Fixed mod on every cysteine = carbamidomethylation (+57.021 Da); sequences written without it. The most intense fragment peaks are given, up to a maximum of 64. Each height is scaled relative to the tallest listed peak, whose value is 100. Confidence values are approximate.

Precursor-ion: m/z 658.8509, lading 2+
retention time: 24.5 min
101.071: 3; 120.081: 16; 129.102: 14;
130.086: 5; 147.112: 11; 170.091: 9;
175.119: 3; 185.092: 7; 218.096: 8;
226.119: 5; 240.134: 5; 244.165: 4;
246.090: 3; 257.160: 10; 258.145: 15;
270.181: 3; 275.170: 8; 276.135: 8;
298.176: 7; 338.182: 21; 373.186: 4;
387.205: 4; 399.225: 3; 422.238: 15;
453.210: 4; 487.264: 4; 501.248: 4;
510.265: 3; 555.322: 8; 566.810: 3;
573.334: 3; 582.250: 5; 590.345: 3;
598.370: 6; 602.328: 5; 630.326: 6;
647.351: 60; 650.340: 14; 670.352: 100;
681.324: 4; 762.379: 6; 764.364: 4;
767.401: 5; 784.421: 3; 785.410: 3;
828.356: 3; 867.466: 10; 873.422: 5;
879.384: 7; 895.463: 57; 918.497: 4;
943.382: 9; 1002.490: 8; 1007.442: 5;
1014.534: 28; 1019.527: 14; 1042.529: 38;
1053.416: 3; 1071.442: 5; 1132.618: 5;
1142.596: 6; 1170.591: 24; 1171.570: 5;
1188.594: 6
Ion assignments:
  147.112 y1 +K
  275.170 y2 +Q
  422.238 y3 +F
  647.351 y5 +PQ
  762.379 y6 +D
  1019.527 y8 +TR
  510.265 y8^2
  1132.618 y9 +L
  566.810 y9^2
  602.328 y10^2 +A
  185.092 b2 +[+42.0106]-AA
  298.176 b3 +L
  399.225 b4 +T
  555.322 b5 +R
  670.352 b6 +D
  767.401 b7 +P
  895.463 b8 +Q
  1042.529 b9 +F
  1170.591 b10 +Q
  129.102 y1-18
  130.086 y1-17
  257.160 y2-18
  258.145 y2-17
  630.326 y5-17
  1002.490 y8-17
  270.181 a3
  867.466 a8
  1014.534 a9
  1142.596 a10
  650.340 precursor-17^2
  226.119 int. PQ
  276.135 int. QF
  373.186 int. PQF
  501.248 int. PQFQ
  101.071 immonium Q
  120.081 immonium F
Rank 1: [+42.0106]-AALTRDPQFQK
P(correct): 99%
Mods: acetylation on the N-terminus; Formula: C58H93N17O18; Theoretical neutral mass: 1315.6884 Da; Intensity explained: 78%; Precursor neutral mass: 1315.687 Da

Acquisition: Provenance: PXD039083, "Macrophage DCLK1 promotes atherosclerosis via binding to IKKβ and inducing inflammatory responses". The biological material was derived from Homo sapiens. Conditions of this sample: strain: HEK293T; material: cell lysate immunoprecipitate; genotype: Flag-DCLK1 overexpression; extract: co-immunoprecipitation. For digestion, trypsin was used. Acquisition: HCD on Q Exactive Plus.